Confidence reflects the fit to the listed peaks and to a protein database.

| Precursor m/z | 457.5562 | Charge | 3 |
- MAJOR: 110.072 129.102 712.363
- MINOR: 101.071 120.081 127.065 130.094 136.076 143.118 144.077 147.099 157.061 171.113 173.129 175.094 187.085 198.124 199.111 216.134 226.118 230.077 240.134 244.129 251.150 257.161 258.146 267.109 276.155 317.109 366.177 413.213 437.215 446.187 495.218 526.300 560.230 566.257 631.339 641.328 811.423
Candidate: [Carbamidomethyl]-VSSDNVADLHEK, probability 0.70; alternatively something unlisted, probability 0.30
Precursor neutral mass: 1369.647 Da
Annotation: immonium H = 110.072 | a1+ = 129.102 | internal VA-CO = 143.118 | internal VA = 171.113 | a2+ = 216.134 | b2-H2O+ = 226.118 | internal DN = 230.077 | b2+ = 244.129 | internal LH = 251.150 | y2-H2O+ = 258.146 | internal HE = 267.109 | y2+ = 276.155 | internal SDN = 317.109 | internal DLH = 366.177 | y3+ = 413.213 | internal ADLH = 437.215 | b4+ = 446.187 | internal DLHE = 495.218 | y4+ = 526.300 | b5+ = 560.230 | y5+ = 641.328 | y6+ = 712.363 | y7+ = 811.423

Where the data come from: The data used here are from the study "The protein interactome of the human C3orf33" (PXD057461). The sample derives from Homo sapiens. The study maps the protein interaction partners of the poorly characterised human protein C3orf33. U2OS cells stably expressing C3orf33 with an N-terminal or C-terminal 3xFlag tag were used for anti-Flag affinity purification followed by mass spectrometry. The protein sample was treated with trypsin for digestion. Spectra from Q Exactive.